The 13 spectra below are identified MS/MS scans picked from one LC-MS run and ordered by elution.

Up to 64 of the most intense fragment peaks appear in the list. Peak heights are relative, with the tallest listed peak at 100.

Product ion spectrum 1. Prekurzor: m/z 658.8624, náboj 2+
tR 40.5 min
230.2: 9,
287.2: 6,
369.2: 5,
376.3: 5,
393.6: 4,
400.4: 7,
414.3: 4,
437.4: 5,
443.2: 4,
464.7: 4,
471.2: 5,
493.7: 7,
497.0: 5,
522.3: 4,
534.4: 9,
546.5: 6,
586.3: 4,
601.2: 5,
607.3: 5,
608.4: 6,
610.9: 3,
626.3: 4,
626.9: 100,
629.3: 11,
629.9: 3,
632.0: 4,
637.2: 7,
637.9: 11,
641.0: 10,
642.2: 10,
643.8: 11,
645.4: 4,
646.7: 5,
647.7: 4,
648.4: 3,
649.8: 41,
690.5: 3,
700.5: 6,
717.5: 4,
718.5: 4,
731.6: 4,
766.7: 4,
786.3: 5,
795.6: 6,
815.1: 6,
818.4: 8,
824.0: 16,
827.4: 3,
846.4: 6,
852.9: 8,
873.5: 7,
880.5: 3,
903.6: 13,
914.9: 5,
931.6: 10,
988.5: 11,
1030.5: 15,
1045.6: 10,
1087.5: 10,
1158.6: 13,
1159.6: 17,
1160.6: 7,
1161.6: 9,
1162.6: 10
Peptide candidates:
  (tmt)-GPSPSYLGGPR [0.99]
Chemical formula: C56[13C]4H94N15[15N]O17
Residues the ladder does not order: P2-S3, P4-Y6, P10-R11
Annotation: 846.4 (y_8); 1030.5 (y_10); 287.2 (b_1); 471.2 (b_3); 818.4 (b_6); 931.6 (b_7); 988.5 (b_8); 1045.6 (b_9); 369.2 (y_4-NH3); 645.4 (y_6-NH3); 443.2 (a_3); 649.8 (precursor-H2O++)

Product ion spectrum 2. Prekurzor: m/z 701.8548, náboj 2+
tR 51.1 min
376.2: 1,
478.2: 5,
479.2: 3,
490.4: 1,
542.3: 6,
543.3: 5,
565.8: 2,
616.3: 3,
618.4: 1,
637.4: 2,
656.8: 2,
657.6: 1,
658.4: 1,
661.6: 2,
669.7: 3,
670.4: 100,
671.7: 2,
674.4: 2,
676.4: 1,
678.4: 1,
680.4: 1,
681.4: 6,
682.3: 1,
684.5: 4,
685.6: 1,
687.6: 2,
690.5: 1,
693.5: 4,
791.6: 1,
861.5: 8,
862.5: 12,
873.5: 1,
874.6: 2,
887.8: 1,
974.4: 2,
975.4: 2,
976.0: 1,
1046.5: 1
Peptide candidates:
  (tmt)-QFIQDYGM(ox)R [0.90]
Chemical formula: C59[13C]4H96N15[15N]O18S
Residues the ladder does not order: Q1-D5, Y6-R9
Annotation: 542.3 (y_4); 861.5 (b_5)

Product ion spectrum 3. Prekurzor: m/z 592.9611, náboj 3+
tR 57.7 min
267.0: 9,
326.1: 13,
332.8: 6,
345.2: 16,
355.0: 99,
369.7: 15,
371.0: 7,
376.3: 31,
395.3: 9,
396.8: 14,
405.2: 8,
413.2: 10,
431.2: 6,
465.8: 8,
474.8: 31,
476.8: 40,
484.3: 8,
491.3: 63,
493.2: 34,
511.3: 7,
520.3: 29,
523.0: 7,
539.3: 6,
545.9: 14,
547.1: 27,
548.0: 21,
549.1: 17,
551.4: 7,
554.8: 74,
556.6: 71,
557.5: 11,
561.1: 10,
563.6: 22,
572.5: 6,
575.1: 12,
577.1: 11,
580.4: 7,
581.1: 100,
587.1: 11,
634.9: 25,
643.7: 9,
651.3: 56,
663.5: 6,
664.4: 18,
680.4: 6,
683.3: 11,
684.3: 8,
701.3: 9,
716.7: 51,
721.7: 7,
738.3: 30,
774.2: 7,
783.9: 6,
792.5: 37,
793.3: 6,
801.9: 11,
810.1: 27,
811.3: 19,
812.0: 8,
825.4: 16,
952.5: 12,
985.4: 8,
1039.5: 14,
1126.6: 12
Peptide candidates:
  (tmt)-FSSLQC(cam)SSC(cam)DK(tmt) [0.99]
Chemical formula: C68[13C]8H123N17[15N]2O25S2
Residues the ladder does not order: F1-S3
Annotation: 376.3 (y_1); 491.3 (y_2); 651.3 (y_3); 326.1 (y_3++); 738.3 (y_4); 369.7 (y_4++); 825.4 (y_5); 413.2 (y_5++); 985.4 (y_6); 493.2 (y_6++); 551.4 (b_3); 664.4 (b_4); 792.5 (b_5); 396.8 (b_5++); 952.5 (b_6); 476.8 (b_6++); 1039.5 (b_7); 520.3 (b_7++); 1126.6 (b_8); 563.6 (b_8++); 643.7 (b_9++); 484.3 (y_6-H2O++); 511.3 (b_7-H2O++); 554.8 (b_8-H2O++); 634.9 (b_9-H2O++); 701.3 (b_10++ or y_10++); 587.1 (precursor-H2O+++); 793.3 (b_5 M+1)

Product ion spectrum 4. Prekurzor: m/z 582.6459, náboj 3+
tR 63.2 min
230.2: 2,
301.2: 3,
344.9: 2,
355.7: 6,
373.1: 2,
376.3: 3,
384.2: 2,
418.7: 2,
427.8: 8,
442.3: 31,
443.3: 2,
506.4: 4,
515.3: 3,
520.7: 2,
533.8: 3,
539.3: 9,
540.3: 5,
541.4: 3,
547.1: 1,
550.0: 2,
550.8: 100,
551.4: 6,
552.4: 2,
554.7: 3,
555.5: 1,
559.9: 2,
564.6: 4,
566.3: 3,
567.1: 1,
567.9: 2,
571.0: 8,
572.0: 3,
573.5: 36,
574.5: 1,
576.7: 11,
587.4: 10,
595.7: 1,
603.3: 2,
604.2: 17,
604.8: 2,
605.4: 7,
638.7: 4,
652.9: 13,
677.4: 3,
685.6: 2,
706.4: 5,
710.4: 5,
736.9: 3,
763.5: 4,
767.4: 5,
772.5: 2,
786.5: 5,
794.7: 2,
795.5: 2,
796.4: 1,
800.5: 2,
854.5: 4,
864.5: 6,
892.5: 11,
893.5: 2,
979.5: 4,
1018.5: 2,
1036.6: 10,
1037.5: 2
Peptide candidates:
  (tmt)-YLVTGESGHMPAVR [0.99]
Chemical formula: C74[13C]4H125N20[15N]O22S
Residues the ladder does not order: V3-T4, P11-A12
Annotation: 442.3 (y_4); 573.5 (y_5); 710.4 (y_6); 355.7 (y_6++); 767.4 (y_7); 384.2 (y_7++); 854.5 (y_8); 427.8 (y_8++); 520.7 (y_10++); 677.4 (y_13++); 506.4 (b_2); 706.4 (b_4); 763.5 (b_5); 892.5 (b_6); 979.5 (b_7); 1036.6 (b_8); 652.9 (b_10++); 736.9 (b_12++); 786.5 (b_13++); 587.4 (b_3-H2O or b_9++); 576.7 (precursor-H2O+++); 443.3 (y_4 M+1); 574.5 (y_5 M+1); 893.5 (b_6 M+1); 1037.5 (b_8 M+1)

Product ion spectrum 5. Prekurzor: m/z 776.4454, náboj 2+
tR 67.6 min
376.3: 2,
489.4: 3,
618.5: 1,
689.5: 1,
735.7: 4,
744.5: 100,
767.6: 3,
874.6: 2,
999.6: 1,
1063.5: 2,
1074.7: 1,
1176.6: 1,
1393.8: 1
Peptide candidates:
  (tmt)-TM(ox)SINAAELK(tmt) [0.90]
Chemical formula: C61[13C]8H120N14[15N]2O21S
Residues the ladder does not order: T1-M2, S3-I4, N5-A6
Annotation: 376.3 (y_1); 489.4 (y_2); 618.5 (y_3); 689.5 (y_4); 874.6 (y_6); 1074.7 (y_8); 1063.5 (b_8); 1176.6 (b_9); 767.6 (precursor-H2O++)

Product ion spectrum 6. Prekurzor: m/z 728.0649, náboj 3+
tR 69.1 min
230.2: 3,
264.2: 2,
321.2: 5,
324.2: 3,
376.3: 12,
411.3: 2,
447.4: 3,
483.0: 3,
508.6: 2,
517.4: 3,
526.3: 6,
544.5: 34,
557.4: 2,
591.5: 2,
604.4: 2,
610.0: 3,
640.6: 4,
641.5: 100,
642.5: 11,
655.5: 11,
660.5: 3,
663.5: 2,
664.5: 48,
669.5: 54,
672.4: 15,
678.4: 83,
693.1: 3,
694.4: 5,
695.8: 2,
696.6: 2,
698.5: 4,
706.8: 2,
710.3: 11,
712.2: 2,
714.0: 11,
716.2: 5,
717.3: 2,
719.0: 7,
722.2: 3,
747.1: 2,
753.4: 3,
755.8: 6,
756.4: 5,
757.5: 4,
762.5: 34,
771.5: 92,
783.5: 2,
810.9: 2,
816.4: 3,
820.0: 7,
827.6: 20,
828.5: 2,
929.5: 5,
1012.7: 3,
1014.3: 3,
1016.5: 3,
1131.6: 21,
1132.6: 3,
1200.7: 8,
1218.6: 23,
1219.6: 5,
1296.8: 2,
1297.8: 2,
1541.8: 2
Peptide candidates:
  (tmt)-VEVDGSLSDSHVSPPAK(tmt) [0.99]
Chemical formula: C89[13C]8H158N22[15N]2O32
Residues the ladder does not order: V1-V3, G5-S6, V12-S13
Annotation: 376.3 (y_1); 447.4 (y_2); 544.5 (y_3); 641.5 (y_4); 321.2 (y_4++); 827.6 (y_6); 483.0 (y_7++); 557.4 (b_3); 672.4 (b_4); 816.4 (b_6); 929.5 (b_7); 1016.5 (b_8); 1131.6 (b_9); 1218.6 (b_10); 610.0 (b_10++); 678.4 (b_11++); 1541.8 (b_13); 771.5 (b_13++); 820.0 (b_14++); 710.3 (y_5-H2O); 517.4 (y_8-H2O++); 747.1 (y_13-H2O++); 655.5 (b_4-NH3); 1200.7 (b_10-H2O); 669.5 (b_11-H2O++); 762.5 (b_13-H2O++); 810.9 (b_14-H2O++); 642.5 (y_4 M+1); 828.5 (y_6 M+1); 1132.6 (b_9 M+1); 1219.6 (b_10 M+1)

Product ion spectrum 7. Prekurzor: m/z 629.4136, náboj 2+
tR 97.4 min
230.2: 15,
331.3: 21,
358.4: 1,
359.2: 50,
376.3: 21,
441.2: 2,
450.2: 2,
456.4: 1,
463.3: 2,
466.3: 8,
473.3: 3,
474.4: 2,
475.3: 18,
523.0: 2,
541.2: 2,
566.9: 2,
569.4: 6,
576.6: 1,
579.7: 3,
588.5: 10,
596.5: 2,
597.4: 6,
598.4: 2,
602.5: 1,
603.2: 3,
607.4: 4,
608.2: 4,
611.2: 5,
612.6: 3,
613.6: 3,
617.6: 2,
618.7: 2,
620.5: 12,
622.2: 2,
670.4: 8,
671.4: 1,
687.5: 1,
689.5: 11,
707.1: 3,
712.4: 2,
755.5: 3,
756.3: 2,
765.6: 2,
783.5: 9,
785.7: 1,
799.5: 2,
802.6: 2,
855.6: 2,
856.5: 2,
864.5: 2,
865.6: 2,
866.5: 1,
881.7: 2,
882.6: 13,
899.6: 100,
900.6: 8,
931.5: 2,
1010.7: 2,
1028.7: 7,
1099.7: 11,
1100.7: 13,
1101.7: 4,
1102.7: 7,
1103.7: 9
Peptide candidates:
  (tmt)-EPLTIVK(tmt) [0.99]
Chemical formula: C53[13C]8H106N10[15N]2O15
Residues the ladder does not order: none
Annotation: 376.3 (y_1); 475.3 (y_2); 588.5 (y_3); 689.5 (y_4); 802.6 (y_5); 899.6 (y_6); 450.2 (y_6++); 359.2 (b_1); 569.4 (b_3); 670.4 (b_4); 783.5 (b_5); 882.6 (b_6); 765.6 (b_5-H2O); 331.3 (a_1); 755.5 (a_5); 620.5 (precursor-H2O++); 900.6 (y_6 M+1)

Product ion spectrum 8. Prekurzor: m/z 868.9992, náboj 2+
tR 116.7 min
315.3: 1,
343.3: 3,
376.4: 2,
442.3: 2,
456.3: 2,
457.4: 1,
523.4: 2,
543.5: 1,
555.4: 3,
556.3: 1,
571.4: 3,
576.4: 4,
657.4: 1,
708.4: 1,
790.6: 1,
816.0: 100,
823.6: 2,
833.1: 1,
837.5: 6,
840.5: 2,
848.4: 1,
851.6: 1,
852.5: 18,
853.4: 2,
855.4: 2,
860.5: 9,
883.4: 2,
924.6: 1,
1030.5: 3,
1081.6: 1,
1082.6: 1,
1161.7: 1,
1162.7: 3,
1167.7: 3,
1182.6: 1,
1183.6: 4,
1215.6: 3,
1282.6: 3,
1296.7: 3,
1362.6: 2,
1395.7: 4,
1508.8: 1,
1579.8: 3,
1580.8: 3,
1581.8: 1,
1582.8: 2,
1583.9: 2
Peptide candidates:
  (tmt)-LIVTSATMDAEK(tmt) [0.90]
Chemical formula: C70[13C]8H135N15[15N]2O24S
Residues the ladder does not order: T4-D9, A10-E11
Annotation: 376.4 (y_1); 576.4 (y_3); 343.3 (b_1); 456.3 (b_2); 555.4 (b_3); 1161.7 (b_9); 556.3 (b_3 M+1)

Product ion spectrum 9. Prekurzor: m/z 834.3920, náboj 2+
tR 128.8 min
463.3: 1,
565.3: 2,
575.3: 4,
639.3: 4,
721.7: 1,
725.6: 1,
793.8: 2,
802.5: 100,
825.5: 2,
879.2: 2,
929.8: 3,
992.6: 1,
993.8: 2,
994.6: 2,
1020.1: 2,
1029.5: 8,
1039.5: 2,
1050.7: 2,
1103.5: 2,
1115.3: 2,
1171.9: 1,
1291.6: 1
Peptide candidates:
  (tmt)-M(ox)FDMGFEYQVR [0.90]
Chemical formula: C72[13C]4H111N16[15N]O21S2
Residues the ladder does not order: M1-D3, M4-E7, Y8-R11
Annotation: 565.3 (y_4); 1029.5 (y_8); 639.3 (b_3); 1103.5 (b_7)

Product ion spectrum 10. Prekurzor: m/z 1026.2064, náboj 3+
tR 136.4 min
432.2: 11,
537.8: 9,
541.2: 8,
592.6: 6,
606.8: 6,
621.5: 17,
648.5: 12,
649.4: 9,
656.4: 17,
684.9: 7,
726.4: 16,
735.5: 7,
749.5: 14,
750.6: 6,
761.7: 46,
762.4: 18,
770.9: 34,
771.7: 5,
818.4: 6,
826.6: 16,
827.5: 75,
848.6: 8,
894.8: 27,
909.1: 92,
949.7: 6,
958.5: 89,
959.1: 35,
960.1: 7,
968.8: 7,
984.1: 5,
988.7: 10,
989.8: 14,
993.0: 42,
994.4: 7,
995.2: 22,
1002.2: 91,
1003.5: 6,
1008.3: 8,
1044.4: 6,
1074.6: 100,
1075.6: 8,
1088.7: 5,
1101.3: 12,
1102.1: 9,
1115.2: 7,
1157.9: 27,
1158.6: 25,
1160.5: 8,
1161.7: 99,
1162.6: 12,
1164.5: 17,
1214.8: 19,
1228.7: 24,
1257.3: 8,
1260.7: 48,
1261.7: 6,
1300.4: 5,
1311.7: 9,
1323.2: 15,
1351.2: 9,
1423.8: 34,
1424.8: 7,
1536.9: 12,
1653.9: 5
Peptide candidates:
  (tmt)-SDPSGHLTGMVGTALYVSPEVQGSTK(tmt) [0.99]
Chemical formula: C128[13C]8H220N32[15N]2O44S
Residues the ladder does not order: S1-D2, P3-G9, P19-E20, S24-T25
Annotation: 621.5 (y_4); 749.5 (y_5); 848.6 (y_6); 1074.6 (y_8); 537.8 (y_8++); 1161.7 (y_9); 1260.7 (y_10); 1423.8 (y_11); 1536.9 (y_12); 1323.2 (y_24++); 432.2 (b_2); 541.2 (b_9++); 606.8 (b_10++); 1311.7 (b_11); 684.9 (b_12++); 735.5 (b_13++); 770.9 (b_14++); 1653.9 (b_15); 827.5 (b_15++); 909.1 (b_16++); 958.5 (b_17++); 1002.2 (b_18++); 1115.2 (b_20++); 1164.5 (b_21++); 1228.7 (b_22++); 1257.3 (b_23++); 1351.2 (b_25++); 726.4 (b_13-H2O++); 818.4 (b_15-H2O++); 949.7 (b_17-H2O++); 993.0 (b_18-H2O++); 656.4 (b_11++ or b_5-NH3); 750.6 (y_5 M+1); 1075.6 (y_8 M+1); 1162.6 (y_9 M+1); 1261.7 (y_10 M+1); 1424.8 (y_11 M+1)

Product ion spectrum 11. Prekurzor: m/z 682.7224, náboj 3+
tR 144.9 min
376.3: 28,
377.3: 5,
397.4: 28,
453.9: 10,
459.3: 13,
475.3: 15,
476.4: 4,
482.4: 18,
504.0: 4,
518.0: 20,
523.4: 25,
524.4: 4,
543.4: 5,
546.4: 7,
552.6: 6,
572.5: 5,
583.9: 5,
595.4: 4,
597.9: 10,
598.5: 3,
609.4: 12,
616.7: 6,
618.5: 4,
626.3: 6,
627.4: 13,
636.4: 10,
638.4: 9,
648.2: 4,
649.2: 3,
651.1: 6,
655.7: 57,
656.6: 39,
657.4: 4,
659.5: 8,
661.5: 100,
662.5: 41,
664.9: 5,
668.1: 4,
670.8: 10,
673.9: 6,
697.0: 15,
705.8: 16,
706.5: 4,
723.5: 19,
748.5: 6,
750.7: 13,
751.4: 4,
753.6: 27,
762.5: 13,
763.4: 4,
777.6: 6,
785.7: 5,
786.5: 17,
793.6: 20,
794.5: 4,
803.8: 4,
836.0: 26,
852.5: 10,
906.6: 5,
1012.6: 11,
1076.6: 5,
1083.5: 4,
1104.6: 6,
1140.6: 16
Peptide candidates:
  (tmt)-LLSLHIGAC(cam)ESIM(ox)K(tmt) [0.99]
Chemical formula: C84[13C]8H158N20[15N]2O25S2
Residues the ladder does not order: L1-S3, L4-H5
Annotation: 376.3 (y_1); 523.4 (y_2); 636.4 (y_3); 723.5 (y_4); 1012.6 (y_6); 1083.5 (y_7); 1140.6 (y_8); 627.4 (y_9++); 543.4 (b_3); 793.6 (b_5); 397.4 (b_5++); 906.6 (b_6); 453.9 (b_6++); 482.4 (b_7++); 518.0 (b_8++); 597.9 (b_9++); 705.8 (b_11++); 762.5 (b_12++); 836.0 (b_13++); 638.4 (b_4-H2O); 697.0 (b_11-H2O++); 753.6 (b_12-H2O++); 852.5 (y_5 or y_13++); 377.3 (y_1 M+1); 524.4 (y_2 M+1); 794.5 (b_5 M+1)

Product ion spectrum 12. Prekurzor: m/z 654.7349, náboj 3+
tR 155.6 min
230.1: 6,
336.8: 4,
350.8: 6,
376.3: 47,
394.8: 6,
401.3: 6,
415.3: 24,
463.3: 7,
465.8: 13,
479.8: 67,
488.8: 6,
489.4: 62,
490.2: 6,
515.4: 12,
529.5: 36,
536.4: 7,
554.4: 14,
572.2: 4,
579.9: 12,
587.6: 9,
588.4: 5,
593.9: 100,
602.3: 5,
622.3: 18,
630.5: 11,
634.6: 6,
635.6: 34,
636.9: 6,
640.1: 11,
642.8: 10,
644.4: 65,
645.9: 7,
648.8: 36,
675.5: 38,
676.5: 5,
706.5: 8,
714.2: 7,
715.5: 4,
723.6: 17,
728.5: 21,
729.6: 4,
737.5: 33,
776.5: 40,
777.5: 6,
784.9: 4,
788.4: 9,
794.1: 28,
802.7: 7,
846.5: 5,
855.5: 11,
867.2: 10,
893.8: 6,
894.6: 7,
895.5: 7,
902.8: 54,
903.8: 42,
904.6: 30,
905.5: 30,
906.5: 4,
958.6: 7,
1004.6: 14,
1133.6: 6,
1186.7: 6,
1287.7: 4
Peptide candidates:
  (tmt)-K(tmt)IEEVETWLK(tmt) [0.99]
Chemical formula: C83[13C]12H155N16[15N]3O24
Residues the ladder does not order: none
Annotation: 376.3 (y_1); 489.4 (y_2); 675.5 (y_3); 776.5 (y_4); 1004.6 (y_6); 1133.6 (y_7); 587.6 (b_1); 350.8 (b_2++); 415.3 (b_3++); 958.6 (b_4); 479.8 (b_4++); 529.5 (b_5++); 1186.7 (b_6); 593.9 (b_6++); 1287.7 (b_7); 644.4 (b_7++); 737.5 (b_8++); 794.1 (b_9++); 635.6 (b_7-H2O++); 728.5 (b_8-H2O++); 648.8 (precursor-H2O+++); 490.2 (y_2 M+1); 676.5 (y_3 M+1); 777.5 (y_4 M+1)

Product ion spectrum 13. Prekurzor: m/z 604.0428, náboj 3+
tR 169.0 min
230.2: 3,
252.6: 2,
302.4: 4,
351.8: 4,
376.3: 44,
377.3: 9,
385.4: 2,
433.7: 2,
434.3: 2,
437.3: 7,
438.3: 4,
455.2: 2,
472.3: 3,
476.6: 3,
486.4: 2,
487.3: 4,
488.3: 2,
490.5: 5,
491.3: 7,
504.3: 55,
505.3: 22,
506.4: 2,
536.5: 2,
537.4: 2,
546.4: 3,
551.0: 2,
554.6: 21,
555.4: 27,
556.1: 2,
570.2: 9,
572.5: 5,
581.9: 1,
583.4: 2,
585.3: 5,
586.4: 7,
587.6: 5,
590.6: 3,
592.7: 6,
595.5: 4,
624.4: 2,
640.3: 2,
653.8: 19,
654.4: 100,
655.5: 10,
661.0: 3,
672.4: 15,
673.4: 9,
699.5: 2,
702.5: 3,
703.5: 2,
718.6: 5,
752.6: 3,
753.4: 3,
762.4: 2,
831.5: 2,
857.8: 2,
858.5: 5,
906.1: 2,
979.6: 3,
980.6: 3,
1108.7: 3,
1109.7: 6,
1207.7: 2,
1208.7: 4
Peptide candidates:
  (tmt)-IELSPPIEVVQK(tmt) [0.99]
Chemical formula: C78[13C]8H146N16[15N]2O23
Residues the ladder does not order: I1-E2, L3-S4, P5-I7
Annotation: 376.3 (y_1); 504.3 (y_2); 302.4 (y_3++); 702.5 (y_4); 351.8 (y_4++); 570.2 (y_8++); 472.3 (b_2); 672.4 (b_4); 979.6 (b_7); 490.5 (b_7++); 1108.7 (b_8); 554.6 (b_8++); 653.8 (b_10++); 486.4 (y_2-H2O); 487.3 (y_2-NH3); 586.4 (y_3-NH3); 377.3 (y_1 M+1); 488.3 (y_2-NH3 M+1); 505.3 (y_2 M+1)

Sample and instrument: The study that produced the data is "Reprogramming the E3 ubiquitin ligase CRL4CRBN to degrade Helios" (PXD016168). Species: Homo sapiens. Sample conditions: run type: fraction series; strain: Jurkat; material: cells; health: T-cell acute lymphoblastic leukemia cell line; time: 4 hours; tmt channels: vehicle (DMSO) x3, ALV1 1 µM, ALV2 1 µM; fraction: 7. Protease used: trypsin. Instrument and fragmentation method: Orbitrap Fusion Lumos, CID. Fragment tolerance: 0.5 m/z.